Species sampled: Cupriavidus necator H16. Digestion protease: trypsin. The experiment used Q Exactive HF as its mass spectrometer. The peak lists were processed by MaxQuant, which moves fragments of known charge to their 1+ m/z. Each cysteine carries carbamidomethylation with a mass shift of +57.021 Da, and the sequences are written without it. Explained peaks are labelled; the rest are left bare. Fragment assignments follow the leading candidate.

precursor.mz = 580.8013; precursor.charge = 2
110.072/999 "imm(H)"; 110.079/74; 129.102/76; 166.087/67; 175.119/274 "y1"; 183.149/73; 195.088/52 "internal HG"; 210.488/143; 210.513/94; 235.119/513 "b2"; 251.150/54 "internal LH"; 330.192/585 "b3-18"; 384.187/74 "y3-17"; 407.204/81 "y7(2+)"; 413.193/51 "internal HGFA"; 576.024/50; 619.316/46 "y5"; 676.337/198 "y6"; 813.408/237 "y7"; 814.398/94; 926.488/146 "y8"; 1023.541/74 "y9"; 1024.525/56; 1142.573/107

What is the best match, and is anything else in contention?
{"HPLHGFAPER": 0.99}